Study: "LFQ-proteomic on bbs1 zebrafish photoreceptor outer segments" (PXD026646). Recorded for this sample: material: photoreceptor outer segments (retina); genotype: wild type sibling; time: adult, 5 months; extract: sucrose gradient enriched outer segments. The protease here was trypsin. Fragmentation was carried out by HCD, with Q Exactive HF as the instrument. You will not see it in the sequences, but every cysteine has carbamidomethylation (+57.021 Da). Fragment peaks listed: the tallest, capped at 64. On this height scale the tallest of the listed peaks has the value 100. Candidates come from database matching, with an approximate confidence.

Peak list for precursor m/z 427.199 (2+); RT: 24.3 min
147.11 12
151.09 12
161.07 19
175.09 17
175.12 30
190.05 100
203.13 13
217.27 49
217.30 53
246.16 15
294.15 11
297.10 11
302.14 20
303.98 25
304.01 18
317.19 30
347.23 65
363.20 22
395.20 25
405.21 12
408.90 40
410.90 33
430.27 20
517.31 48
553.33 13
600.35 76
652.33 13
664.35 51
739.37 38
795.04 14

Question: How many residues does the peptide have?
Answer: The peptide is 7 residues long.

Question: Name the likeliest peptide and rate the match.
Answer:
1. (+42.01)-M(+15.99)M(+15.99)SIAAR	99%

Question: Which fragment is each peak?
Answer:
y1	175.12
b1	190.05
y2	246.16
y3	317.19
p-CH4SO++	395.20
y4	430.27
y5	517.31
y6-CH4SO	600.35
y6	664.35

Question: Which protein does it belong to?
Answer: Cytochrome b-c1 complex subunit Rieske, mitochondrial (uqcrfs1, A7MCR1), residues 1 to 7.

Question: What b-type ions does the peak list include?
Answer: b1.

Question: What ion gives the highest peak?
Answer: m/z 190.05 represents b1, namely the first residue (M), charge 1+.